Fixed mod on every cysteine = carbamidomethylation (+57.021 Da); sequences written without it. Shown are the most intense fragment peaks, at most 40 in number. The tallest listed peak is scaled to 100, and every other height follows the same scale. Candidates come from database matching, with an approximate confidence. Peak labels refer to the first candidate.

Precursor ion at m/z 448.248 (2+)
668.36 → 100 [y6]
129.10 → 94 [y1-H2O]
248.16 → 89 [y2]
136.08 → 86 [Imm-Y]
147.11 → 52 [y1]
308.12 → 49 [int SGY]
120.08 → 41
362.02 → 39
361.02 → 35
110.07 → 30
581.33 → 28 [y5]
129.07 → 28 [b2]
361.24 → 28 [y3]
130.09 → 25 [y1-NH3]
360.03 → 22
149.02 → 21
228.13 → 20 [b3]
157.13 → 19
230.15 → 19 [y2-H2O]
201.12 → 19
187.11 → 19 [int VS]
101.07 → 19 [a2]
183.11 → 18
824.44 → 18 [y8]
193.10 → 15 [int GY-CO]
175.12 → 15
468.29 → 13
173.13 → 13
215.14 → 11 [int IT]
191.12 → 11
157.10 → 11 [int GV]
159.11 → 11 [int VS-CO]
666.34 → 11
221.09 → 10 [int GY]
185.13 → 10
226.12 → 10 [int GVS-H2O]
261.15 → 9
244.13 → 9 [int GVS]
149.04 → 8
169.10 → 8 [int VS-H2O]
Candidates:
- AGVSGYITK, 0.99
Elemental formula: C40H66N10O13
Monoisotopic mass: 894.4811 Da
Intensity explained: 69%
Bond coverage: 7 of 8
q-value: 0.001
Neutral mass: 894.481 Da
Residues whose order the peaks leave open: G5-Y6

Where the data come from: Cleaved with trypsin. Instrument: Q Exactive (fragmentation by HCD).